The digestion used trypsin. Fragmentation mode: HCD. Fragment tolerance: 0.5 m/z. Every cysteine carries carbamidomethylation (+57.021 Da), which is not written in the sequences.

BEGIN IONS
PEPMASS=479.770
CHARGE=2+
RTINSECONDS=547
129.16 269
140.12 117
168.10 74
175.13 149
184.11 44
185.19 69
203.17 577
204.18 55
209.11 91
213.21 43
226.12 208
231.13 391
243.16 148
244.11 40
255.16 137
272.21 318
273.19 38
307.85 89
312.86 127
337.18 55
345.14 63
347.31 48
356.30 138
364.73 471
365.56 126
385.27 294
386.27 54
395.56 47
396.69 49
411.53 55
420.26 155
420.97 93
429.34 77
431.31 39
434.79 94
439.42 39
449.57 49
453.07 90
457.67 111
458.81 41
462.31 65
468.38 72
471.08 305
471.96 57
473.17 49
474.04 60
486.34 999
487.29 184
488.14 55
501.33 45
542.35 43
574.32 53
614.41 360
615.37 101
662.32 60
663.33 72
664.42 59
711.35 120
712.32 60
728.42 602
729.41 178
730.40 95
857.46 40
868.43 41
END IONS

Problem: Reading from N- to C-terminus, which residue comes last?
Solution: It is arginine (R).

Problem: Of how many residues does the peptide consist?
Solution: Its length is 8 residues.

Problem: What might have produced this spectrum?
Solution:
- TENKTLPR (0.99)

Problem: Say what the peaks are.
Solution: 486.34: y4 | 728.42: y6 | 203.17: a2 | 364.73: y6++ | 231.13: b2 | 614.41: y5 | 272.21: y2 | 471.08: prec-H2O++ | 385.27: y3 | 487.29: y4 M+1 | 729.41: y6 M+1 | 420.26: y7-H2O++ | 175.13: y1 | 255.16: y2-NH3 | 711.35: y6-NH3 | 615.37: y5 M+1 | 307.85: y5++ | 429.34: y7++ | 468.38: y4-H2O | 345.14: b3 | 712.32: y6-NH3 M+1 | 386.27: y3 M+1 | 574.32: b5 | 213.21: b2-H2O | 857.46: y7

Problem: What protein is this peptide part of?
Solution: BAR/IMD domain-containing adapter protein 2 (BAIAP2, A0A8D1ZMC7), residues 357 to 364; it is shared, with other genes numbering 4.

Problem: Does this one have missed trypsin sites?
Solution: Missed sites: 1, after K4.

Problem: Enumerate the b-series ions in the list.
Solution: b2, b3 and b5.